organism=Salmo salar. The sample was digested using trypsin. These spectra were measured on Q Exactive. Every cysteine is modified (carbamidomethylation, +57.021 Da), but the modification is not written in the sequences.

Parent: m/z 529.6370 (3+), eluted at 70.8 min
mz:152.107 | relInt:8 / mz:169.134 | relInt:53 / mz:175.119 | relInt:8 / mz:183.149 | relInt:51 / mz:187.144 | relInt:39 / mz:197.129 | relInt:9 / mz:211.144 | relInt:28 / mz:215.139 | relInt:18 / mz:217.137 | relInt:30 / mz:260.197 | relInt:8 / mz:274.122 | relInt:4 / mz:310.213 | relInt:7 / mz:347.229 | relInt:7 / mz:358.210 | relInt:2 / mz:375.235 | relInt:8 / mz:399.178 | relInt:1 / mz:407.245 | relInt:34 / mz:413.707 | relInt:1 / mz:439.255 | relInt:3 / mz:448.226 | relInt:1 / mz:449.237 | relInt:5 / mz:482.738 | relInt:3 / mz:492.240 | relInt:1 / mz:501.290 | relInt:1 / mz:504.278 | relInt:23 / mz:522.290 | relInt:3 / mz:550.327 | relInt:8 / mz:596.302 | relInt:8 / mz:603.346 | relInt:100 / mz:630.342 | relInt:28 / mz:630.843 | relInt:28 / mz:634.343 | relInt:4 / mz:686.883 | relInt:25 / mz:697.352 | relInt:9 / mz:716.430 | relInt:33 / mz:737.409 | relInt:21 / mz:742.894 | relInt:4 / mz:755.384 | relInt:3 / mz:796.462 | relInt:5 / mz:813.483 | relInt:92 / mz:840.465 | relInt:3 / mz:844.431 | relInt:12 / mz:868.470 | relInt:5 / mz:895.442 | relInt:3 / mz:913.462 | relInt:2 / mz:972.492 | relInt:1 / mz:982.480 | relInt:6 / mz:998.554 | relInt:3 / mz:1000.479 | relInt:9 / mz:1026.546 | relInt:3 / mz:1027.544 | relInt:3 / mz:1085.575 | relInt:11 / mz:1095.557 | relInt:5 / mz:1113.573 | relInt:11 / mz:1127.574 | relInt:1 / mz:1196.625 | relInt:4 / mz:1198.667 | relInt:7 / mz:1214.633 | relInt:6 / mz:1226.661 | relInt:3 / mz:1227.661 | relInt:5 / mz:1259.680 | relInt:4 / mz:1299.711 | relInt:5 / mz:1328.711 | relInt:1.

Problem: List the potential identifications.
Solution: LTICVRPLEGTSIK 99%

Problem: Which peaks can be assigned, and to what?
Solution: 187.14 (a2) | 630.84 (y11^2 isotope) | 630.34 (y11^2) | 686.88 (y12^2) | 737.41 (y13^2) | 215.14 (b2) | 197.13 (b2-H2O) | 550.33 (y10^2) | 260.20 (y2) | 310.21 (b3-H2O) | 347.23 (y3) | 1259.68 (y11) | 634.34 (y6)
Probable co-eluting peptide: LMPIVETVR/2 at m/z 529.31, with 175.12 (y1) | 375.24 (y3) | 504.28 (y4) | 603.35 (y5) | 716.43 (y6) | 813.48 (y7)